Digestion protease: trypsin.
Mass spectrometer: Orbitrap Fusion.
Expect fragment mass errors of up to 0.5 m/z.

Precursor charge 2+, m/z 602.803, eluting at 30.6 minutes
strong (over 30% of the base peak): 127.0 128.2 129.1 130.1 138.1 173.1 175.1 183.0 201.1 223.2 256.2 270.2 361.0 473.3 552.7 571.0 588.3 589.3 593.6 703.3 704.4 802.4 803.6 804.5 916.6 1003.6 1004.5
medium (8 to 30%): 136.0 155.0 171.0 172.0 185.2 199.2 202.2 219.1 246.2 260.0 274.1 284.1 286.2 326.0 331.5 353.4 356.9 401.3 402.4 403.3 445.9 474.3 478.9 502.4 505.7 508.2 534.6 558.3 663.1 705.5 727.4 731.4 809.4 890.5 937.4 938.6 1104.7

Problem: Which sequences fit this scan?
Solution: LAAM(ox)AQDLAER
Est. probability: 0.98
Alternative assignments: -

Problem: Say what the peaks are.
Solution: y1 (175.1), y6 (731.4), y7 (802.4), b2 (185.2), b3 (256.2), y2-H2O (286.2), parent-H2O++ (593.6), y7 isotope (803.6)

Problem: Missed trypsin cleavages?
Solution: There are none.

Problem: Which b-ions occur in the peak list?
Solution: b2 and b3.

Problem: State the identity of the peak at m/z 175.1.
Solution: The peak at m/z 175.1 is assigned to y1, which represents the last residue (R), charge 1+.